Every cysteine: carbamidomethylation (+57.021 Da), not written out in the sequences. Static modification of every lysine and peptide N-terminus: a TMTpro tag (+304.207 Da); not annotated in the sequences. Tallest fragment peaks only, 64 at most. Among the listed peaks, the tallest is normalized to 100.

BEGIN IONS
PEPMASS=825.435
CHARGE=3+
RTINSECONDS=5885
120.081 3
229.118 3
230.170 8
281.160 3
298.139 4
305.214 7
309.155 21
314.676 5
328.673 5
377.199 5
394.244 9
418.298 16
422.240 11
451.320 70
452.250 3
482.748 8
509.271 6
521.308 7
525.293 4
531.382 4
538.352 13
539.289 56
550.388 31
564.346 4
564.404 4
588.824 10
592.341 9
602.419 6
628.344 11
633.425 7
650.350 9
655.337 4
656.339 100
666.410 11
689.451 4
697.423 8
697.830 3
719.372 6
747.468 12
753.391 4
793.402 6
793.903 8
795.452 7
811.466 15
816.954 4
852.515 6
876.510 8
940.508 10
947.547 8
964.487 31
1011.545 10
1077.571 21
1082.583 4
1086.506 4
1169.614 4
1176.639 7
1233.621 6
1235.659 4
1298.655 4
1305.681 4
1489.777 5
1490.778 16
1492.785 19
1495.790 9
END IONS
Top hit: M[Oxidation]GFPPNIVESAAENM[Oxidation]VK
Certainty: 99%
Next best: none found
PTMs: oxidation on M1 and oxidation on M15 | Calculated monoisotopic mass: 2473.2842 Da | Intensity explained: 61% | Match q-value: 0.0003 | Residues the ladder does not order: P5-N6
What each peak is: 120.081: Imm-F, 229.118: internal VE, 305.214: whole tag, 309.155: internal PPN, 422.240: internal PPNI, 451.320: y1, 452.250: b1, 509.271: b2, 521.308: internal PPNIV, 550.388: y2, 592.341: b3-CH4SO, 628.344: a3, 633.425: y3-CH4SO, 650.350: internal PPNIVE, 656.339: b3, 697.423: y3, 747.468: y4-CH4SO, 753.391: b4, 811.466: y4, 876.510: y5-CH4SO, 940.508: y5, 947.547: y6-CH4SO, 964.487: b6, 1011.545: y6, 1077.571: b7, 1082.583: y7, 1169.614: y8, 1176.639: b8, 1298.655: y9, 1305.681: b9

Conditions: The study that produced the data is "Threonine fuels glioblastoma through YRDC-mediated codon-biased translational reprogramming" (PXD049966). Sample source (organism): Homo sapiens. The sample: strain: GSC456; material: glioblastoma stem cells; health: glioblastoma; fraction: 04. Protein digestion was performed with trypsin. Note that the data were acquired on Orbitrap Fusion Lumos with HCD fragmentation.